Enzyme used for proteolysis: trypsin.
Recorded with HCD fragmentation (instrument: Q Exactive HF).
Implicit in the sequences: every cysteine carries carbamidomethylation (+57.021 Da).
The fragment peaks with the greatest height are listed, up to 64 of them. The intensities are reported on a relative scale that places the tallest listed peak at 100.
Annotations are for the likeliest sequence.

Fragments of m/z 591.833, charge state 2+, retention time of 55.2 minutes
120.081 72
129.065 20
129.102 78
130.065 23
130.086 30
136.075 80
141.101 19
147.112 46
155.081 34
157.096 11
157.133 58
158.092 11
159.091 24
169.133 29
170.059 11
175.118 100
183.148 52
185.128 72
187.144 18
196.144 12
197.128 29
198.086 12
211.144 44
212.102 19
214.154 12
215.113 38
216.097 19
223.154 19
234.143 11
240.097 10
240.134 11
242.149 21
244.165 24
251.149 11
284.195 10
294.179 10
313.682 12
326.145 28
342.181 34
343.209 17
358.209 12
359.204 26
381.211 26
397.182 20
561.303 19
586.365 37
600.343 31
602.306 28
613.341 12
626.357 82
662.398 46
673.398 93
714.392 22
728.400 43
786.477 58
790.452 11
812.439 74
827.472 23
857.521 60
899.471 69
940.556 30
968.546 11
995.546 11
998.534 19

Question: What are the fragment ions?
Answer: 175.118 [y1 +R]; 343.209 [y3 +PA]; 602.306 [y5 +CV]; 812.439 [y7 +PL]; 899.471 [y8 +S]; 998.534 [y9 +V]; 185.128 [b2 +AL]; 284.195 [b3 +V]; 158.092 [y1-NH3]; 157.133 [a2]

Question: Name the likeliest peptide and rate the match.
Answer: ALVSPLCVPAR (0.99)

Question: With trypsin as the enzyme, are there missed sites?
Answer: Zero missed sites.

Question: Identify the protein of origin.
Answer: G2 and S phase-expressed protein 1 (Gtse1, Q8R080), residues 538 to 548.

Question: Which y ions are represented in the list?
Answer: y1, y3, y5, y7, y8 and y9.

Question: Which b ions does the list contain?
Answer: b2 and b3.